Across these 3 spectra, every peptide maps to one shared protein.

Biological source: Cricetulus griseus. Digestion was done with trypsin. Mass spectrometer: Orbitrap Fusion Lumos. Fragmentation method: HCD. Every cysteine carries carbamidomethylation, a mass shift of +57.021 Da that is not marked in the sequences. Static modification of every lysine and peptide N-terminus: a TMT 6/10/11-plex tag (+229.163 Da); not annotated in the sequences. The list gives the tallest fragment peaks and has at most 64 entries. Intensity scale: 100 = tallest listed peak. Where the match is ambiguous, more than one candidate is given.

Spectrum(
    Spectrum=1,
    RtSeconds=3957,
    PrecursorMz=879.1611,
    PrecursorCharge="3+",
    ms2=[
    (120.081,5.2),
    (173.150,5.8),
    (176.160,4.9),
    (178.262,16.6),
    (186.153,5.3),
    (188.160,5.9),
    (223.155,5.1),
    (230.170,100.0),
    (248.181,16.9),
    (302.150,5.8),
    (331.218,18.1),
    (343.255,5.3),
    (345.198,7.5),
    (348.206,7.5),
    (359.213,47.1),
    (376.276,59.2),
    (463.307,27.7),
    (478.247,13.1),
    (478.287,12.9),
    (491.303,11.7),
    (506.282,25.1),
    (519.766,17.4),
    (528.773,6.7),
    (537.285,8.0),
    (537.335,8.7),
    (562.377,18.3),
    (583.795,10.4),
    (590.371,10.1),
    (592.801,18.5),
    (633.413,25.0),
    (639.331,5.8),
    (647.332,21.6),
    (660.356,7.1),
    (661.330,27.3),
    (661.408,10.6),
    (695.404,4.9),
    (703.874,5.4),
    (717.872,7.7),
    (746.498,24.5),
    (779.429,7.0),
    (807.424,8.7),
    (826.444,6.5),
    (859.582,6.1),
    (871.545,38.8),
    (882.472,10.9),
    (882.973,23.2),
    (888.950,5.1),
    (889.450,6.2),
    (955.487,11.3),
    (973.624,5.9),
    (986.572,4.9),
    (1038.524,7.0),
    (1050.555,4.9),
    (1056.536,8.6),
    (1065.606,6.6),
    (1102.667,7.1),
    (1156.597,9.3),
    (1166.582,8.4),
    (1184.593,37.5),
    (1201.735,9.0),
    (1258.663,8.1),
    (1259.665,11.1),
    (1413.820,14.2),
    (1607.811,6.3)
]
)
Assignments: 376.276: y1 +K; 463.307: y2 +S; 562.377: y3 +V; 633.413: y4 +A; 746.498: y5 +L; 859.582: y6 +I; 973.624: y7 +N; 1102.667: y8 +E; 1201.735: y9 +V; 343.255: b1 +I; 537.335: b3 +GH; 695.404: b5 +TG; 348.206: b5(2+); 826.444: b6 +M; 955.487: b7 +E; 478.247: b7(2+); 1056.536: b8 +T; 528.773: b8(2+); 1184.593: b9 +Q; 592.801: b9(2+); 661.330: b10(2+) +H; 717.872: b11(2+) +I; 888.950: b14(2+) +VEN; 223.155: y2-H2O(2+); 1038.524: b8-H2O; 519.766: b8-H2O(2+); 1166.582: b9-H2O; 583.795: b9-H2O(2+); 1156.597: a9; 230.170: intact tag; 889.450: b14(2+) iso1
ID: IGHTGMETQHIVENILAVSK
Confidence: 0.99
Probably mixed in: EFPGFLENQKDPLAVDK, 3+, precursor 878.83. Ions: 491.303: y2; 506.282: b2; 590.371: y3; 660.356: b4; 661.408: y4; 807.424: b5; 871.545: y6; 986.572: y7

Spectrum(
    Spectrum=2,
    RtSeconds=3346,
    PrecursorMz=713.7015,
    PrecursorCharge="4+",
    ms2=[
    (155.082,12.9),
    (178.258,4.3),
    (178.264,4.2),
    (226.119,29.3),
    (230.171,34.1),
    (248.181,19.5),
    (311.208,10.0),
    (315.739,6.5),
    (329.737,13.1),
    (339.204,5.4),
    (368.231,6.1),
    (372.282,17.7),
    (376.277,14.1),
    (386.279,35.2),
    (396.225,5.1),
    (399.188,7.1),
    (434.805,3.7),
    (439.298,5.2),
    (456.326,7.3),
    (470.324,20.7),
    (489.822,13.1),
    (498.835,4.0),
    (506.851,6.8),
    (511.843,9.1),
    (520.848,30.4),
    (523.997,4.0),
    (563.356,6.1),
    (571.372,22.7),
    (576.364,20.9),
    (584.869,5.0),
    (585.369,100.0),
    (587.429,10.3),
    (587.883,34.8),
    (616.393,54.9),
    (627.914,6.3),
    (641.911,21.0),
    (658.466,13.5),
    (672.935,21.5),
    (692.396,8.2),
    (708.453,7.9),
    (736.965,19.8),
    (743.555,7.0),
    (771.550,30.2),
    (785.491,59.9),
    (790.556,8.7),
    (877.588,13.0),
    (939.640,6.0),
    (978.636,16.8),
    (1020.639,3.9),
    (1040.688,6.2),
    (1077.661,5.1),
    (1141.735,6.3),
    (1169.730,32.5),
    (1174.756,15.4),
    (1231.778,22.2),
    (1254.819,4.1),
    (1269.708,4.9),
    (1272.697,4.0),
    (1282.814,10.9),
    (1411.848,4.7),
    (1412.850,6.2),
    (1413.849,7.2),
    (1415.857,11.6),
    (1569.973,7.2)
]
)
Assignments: 376.277: y1 +K; 790.556: y3 +GK; 877.588: y4 +S; 439.298: y4(2+); 978.636: y5 +T; 489.822: y5(2+); 1174.756: y7 +PV; 587.883: y7(2+); 1231.778: y8 +G; 616.393: y8(2+); 672.935: y9(2+) +L; 708.453: y10(2+) +A; 736.965: y11(2+) +G; 1569.973: y12 +P; 785.491: y12(2+); 523.997: y12(3+); 587.429: b1 +K; 658.466: b2 +A; 329.737: b2(2+); 771.550: b3 +L; 386.279: b3(2+); 434.805: b4(2+) +P; 939.640: b5 +A; 470.324: b5(2+); 1040.688: b6 +T; 520.848: b6(2+); 1169.730: b7 +E; 585.369: b7(2+); 1282.814: b8 +I; 641.911: b8(2+); 511.843: b6-H2O(2+); 576.364: b7-H2O(2+); 743.555: a3; 1141.735: a7; 1254.819: a8; 155.082: int. PG; 226.119: int. PGA; 339.204: int. IPGA; 396.225: int. PGALG; 399.188: int. PATE; 230.171: intact tag
ID: KALPATEIPGALGPVTSGKK
Confidence: 0.99

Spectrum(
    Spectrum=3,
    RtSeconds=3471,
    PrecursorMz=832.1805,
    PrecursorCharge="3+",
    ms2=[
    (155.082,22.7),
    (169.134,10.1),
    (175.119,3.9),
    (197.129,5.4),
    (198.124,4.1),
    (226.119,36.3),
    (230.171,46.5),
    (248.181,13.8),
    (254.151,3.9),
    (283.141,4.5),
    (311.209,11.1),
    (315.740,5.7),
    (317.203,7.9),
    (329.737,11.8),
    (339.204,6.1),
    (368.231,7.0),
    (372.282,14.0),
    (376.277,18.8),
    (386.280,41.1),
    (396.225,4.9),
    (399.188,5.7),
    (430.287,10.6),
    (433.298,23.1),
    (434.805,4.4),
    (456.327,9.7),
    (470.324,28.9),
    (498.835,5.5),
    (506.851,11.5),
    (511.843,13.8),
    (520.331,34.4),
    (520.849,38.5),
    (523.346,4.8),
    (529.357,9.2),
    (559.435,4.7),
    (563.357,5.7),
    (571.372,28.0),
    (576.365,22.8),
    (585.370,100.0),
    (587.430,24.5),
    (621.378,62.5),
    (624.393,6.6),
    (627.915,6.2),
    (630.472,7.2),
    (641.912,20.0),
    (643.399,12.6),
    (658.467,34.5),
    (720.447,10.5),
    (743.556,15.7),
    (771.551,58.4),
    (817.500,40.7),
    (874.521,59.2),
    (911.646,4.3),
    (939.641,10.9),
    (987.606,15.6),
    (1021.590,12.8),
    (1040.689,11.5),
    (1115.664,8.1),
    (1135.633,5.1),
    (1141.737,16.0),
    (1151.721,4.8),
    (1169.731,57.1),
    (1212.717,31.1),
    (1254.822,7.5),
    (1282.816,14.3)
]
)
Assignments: 376.277: y1 +K; 433.298: y2 +G; 520.331: y3 +S; 621.378: y4 +T; 720.447: y5 +V; 817.500: y6 +P; 874.521: y7 +G; 987.606: y8 +L; 1115.664: y10 +GA; 1212.717: y11 +P; 587.430: b1 +K; 658.467: b2 +A; 329.737: b2(2+); 771.551: b3 +L; 386.280: b3(2+); 434.805: b4(2+) +P; 939.641: b5 +A; 470.324: b5(2+); 1040.689: b6 +T; 520.849: b6(2+); 1169.731: b7 +E; 585.370: b7(2+); 1282.816: b8 +I; 641.912: b8(2+); 511.843: b6-H2O(2+); 1151.721: b7-H2O; 576.365: b7-H2O(2+); 559.435: a1; 630.472: a2; 743.556: a3; 911.646: a5; 1141.737: a7; 1254.822: a8; 155.082: int. PG; 169.134: int. PV-CO; 197.129: int. PV; 226.119: int. PGA; 254.151: int. GPV; 339.204: int. IPGA; 396.225: int. PGALG; 399.188: int. PATE; 230.171: intact tag
ID: KALPATEIPGALGPVTSGK
Confidence: 0.99

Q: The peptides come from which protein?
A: Ribosomal L1 domain-containing protein 1 (Rsl1d1, G3GWL7).

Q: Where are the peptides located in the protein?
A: IGHTGMETQHIVENILAVSK (212-231), KALPATEIPGALGPVTSGK (387-405), KALPATEIPGALGPVTSGKK (387-406).

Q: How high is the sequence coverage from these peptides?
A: Residue count: 40 covered of 442 total (9%).